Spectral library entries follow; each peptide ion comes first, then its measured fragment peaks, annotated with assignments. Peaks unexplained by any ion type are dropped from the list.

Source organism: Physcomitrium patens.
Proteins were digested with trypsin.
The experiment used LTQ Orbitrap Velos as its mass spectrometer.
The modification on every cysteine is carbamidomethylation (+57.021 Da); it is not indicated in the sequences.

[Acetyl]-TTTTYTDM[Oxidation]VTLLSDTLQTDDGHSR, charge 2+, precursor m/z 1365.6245
1331.57 100 "y12"
1658.79 77 "y15"
1444.66 73 "y13"
1557.74 37 "y14"
1129.52 29 "y10"
1244.54 21 "y11"
1757.84 19 "y16"
592.26 19 "b5-H2O"
429.20 14 "b4-H2O"
787.33 12 "y7"
456.23 12 "y4"
1028.48 12 "y9"
915.39 12 "y8"
973.38 9 "b8"
571.26 7 "y5"
711.32 5 "b6"
610.27 4 "b5"
447.21 3 "b4"
686.28 3 "y6"
328.15 2 "b3-H2O"
463.18 1 "TDM[Oxidation]V internal"
Chance of being right: 99%